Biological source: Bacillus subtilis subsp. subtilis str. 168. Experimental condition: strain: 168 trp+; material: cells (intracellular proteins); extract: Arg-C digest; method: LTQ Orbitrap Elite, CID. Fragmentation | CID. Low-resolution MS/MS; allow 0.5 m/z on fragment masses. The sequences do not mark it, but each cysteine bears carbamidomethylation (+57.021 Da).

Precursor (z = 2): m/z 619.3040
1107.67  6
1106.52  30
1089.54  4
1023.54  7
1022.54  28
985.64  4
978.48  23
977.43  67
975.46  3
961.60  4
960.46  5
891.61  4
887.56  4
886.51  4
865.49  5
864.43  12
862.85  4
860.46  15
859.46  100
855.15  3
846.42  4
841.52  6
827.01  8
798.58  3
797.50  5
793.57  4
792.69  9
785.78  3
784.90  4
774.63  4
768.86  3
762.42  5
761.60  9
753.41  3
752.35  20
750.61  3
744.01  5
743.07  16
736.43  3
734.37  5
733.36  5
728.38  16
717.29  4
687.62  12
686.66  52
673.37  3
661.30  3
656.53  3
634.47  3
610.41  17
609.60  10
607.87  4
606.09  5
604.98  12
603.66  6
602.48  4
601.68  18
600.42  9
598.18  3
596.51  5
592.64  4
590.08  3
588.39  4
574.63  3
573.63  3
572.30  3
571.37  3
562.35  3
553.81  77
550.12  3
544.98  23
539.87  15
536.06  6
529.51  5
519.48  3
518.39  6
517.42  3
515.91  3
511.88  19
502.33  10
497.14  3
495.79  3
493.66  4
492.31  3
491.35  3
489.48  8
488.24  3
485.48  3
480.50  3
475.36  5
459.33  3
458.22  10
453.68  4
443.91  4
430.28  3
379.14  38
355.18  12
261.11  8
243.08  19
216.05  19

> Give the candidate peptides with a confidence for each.
TNYPEKMLEL
Confidence in the match: 0.99
Next best: none in contention

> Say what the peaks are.
- 859.46: y7
- 553.81: b9^2
- 977.43: b8
- 379.14: b3
- 1106.52: b9
- 1022.54: y8
- 978.48: b8 iso1
- 243.08: y2-18
- 216.05: b2
- 511.88: y8^2
- 610.41: precursor-18^2
- 860.46: y7 iso1
- 864.43: b7
- 458.22: b4-18
- 261.11: y2
- 1023.54: y8 iso1
- 1107.67: b9 iso1
- 841.52: y7-18
- 960.46: b8-17
- 865.49: b7 iso1
- 733.36: b6
- 1089.54: b9-17
- 846.42: b7-18
- 459.33: b4-18 iso1

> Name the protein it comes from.
Large ribosomal subunit protein uL13 (rplM, P70974), residues 95 to 104.

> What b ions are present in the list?
b2, b3, b6, b7, b8 and b9.

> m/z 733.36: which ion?
For m/z 733.36, the assignment is b6: the first 6 residues (TNYPEK), charge 1+.